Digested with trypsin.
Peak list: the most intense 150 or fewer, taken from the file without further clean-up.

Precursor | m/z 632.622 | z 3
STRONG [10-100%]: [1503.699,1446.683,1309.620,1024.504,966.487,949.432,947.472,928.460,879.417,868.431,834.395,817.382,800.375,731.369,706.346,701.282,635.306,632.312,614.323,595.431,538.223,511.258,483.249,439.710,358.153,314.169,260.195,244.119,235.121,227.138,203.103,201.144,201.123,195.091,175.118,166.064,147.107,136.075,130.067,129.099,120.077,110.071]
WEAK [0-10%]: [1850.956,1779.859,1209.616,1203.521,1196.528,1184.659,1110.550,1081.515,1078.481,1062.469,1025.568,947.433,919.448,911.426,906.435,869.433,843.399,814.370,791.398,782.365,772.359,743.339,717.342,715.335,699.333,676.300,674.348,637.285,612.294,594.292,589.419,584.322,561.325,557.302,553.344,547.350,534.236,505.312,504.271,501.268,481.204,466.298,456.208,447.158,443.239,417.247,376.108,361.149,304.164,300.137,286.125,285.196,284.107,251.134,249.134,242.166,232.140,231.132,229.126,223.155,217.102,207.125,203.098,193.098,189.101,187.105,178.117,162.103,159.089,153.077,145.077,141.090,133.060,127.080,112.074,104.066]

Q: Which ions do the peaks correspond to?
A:
  244.119 y4-NH3++
  251.134 b5++
  260.195 y2
  483.249 b5-H2O
  501.268 b5
  504.271 y4
  612.294 b6-H2O
  635.306 y5
  699.333 b7-H2O
  706.346 y6
  717.342 b7
  800.375 b8-H2O
  817.382 y7-NH3
  834.395 y7
  947.433 b9
  949.432 y8
  1062.469 b10
  1078.481 y9

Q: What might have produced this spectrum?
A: KDIGSESTEDQAMEDIK [confident]

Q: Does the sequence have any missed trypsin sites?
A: 1; cleavage was missed after K1.

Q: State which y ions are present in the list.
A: y2, y4, y5, y6, y7, y8 and y9.

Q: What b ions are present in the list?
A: b5, b7, b9 and b10.